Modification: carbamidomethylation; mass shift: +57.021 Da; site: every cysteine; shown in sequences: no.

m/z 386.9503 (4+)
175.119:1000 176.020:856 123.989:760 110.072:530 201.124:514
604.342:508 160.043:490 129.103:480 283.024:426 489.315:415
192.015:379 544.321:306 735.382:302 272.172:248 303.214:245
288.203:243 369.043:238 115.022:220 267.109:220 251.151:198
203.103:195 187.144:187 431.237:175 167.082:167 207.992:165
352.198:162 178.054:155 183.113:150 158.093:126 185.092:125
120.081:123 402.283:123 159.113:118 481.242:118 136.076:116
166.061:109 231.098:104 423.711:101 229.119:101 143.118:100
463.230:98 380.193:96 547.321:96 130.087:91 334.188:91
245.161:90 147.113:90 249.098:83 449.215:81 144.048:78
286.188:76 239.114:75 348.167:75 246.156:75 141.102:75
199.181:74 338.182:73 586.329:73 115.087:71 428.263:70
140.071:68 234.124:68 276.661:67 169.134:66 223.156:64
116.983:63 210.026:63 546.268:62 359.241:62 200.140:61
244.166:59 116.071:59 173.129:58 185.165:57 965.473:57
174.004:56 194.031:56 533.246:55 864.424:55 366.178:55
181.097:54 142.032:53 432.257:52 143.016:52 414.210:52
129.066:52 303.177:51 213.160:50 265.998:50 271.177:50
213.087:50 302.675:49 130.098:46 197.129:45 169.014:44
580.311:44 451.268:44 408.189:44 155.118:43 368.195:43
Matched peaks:
175.119: y1 +R
303.214: y2 +K
402.283: y3 +V
489.315: y4 +S
245.161: y4²⁺
604.342: y5 +D
302.675: y5²⁺
735.382: y6 +M
368.195: y6²⁺
864.424: y7 +E
965.473: y8 +T
352.198: b3 +TIH
481.242: b4 +E
580.311: b5 +V
158.093: y1-NH3
286.188: y2-NH3
586.329: y5-H2O
423.711: y7-H2O²⁺
197.129: b2-H2O
334.188: b3-H2O
463.230: b4-H2O
187.144: a2
348.167: internal HEV-H2O
366.178: internal HEV
380.193: internal IHE
110.072: imm. H
Top candidate: TIHEVTEMDSVKR (99%)
Elemental formula: C64H109N19O23S; Precursor error: +3.7 ppm; From protein: Epiplakin (Eppk1, Q8R0W0); Organism: Mus musculus; Observed mass: 1543.772 Da; Order not shown by the fragments: T1-H3

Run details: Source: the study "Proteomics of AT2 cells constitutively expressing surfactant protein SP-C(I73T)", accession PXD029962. This sample is of Mus musculus origin. The sample: strain: C57BL/6J; material: isolated lung alveolar type 2 cells; genotype: wild type (WT/CreERT). For digestion, trypsin was used. The peptide ions were fragmented by HCD; the mass spectrometer was Q Exactive HF.